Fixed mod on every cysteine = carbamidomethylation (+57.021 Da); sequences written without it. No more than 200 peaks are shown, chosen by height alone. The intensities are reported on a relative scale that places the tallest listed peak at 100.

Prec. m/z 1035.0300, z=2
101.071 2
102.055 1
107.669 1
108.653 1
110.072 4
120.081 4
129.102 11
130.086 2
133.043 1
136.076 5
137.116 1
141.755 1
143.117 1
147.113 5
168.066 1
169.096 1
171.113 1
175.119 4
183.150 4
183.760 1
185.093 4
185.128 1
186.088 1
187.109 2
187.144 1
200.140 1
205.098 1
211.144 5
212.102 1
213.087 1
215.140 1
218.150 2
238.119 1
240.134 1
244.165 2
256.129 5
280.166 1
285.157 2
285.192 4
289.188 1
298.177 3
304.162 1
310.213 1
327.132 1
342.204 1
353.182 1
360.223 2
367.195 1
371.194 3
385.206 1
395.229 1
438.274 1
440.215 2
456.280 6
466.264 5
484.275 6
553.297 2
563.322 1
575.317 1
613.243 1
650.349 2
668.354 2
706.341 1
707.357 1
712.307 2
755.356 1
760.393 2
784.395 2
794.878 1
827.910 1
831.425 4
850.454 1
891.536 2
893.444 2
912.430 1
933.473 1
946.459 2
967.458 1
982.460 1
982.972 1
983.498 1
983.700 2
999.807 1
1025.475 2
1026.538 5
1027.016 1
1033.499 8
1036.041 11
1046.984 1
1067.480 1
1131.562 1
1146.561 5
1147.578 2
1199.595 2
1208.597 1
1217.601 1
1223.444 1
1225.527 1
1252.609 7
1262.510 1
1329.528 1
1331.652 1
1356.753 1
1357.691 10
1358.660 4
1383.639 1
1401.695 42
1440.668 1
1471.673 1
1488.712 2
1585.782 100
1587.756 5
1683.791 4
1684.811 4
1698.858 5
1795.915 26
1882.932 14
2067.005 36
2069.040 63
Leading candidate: VSSPLPSPSALSDAANSQAAAK, probability 99%
Precursor mass error: +0.9 ppm
Matched intensity: 67%
Neutral mass: 2068.045 Da
Fragment assignments:
147.113,y1
218.150,y2
289.188,y3
360.223,y4
575.317,y6
760.393,y8
831.425,y9
946.459,y10
1146.561,y12
1217.601,y13
1401.695,y15
1488.712,y16
1585.782,y17
1698.858,y18
1795.915,y19
1882.932,y20
187.109,b2
371.194,b4
484.275,b5
668.354,b7
129.102,y1-H2O
130.086,y1-NH3
200.140,y2-H2O
1199.595,y13-H2O
1471.673,y16-NH3
784.395,y17-H2O(2+)
933.473,y20-NH3(2+)
169.096,b2-H2O
256.129,b3-H2O
353.182,b4-H2O
466.264,b5-H2O
563.322,b6-H2O
650.349,b7-H2O
456.280,a5
2069.040,p
183.150,internal-PL-CO
185.093,internal-SP
185.128,internal-AL
186.088,internal-AN
211.144,internal-PL
280.166,internal-SPL-H2O
298.177,internal-SPL
385.206,internal-SSPL
395.229,internal-SPLP
440.215,internal-PSPSA
553.297,internal-PSPSAL
101.071,immonium Q

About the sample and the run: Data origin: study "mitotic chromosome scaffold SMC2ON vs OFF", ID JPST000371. Organism: Gallus gallus. Experimental condition: material: mitotic chromosome scaffold; silac mix: SMC2 on versus SMC2 off. Enzymatic digestion was performed using trypsin. Spectrometer: LTQ Orbitrap Velos.